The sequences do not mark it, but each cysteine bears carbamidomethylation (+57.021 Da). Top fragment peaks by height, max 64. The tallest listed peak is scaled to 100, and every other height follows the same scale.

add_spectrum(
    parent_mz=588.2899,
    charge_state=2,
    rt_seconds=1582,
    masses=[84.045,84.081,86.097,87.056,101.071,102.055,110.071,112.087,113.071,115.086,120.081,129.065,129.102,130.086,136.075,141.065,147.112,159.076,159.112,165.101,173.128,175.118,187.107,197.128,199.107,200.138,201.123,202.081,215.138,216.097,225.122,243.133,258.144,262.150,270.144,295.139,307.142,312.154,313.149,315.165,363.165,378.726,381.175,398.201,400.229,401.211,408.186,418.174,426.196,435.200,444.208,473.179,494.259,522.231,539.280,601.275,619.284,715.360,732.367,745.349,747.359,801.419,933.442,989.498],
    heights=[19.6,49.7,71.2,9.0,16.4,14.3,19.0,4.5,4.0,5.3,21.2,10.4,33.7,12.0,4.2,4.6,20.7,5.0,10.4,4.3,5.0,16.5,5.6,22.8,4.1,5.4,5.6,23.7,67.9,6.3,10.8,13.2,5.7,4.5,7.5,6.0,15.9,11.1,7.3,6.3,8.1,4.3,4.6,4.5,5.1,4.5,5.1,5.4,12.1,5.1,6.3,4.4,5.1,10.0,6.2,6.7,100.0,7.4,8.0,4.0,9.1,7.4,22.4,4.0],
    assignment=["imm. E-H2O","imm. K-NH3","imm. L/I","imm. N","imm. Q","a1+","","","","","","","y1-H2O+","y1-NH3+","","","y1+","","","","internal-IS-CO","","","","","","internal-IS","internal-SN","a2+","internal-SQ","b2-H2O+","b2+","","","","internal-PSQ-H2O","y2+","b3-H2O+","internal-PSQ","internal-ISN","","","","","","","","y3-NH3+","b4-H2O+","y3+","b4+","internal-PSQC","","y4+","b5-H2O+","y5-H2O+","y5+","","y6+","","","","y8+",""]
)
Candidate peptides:
- EISNIPSQCK | 99%
Calculated mass: 1174.5652 Da; Intensity explained: 72%; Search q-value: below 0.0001; Protein: Translation initiation factor eIF2B subunit delta (EIF2B4, A0A671V5J2); Residues: 309-318; Organism: Sparus aurata; Order taken from the database: E1-I2, S3-N4

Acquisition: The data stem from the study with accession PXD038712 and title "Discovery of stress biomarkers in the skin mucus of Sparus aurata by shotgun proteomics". The sample comes from Sparus aurata. Conditions of this sample: material: skin mucus; treatment: hypoxia. Enzyme: trypsin. The instrument was Q Exactive.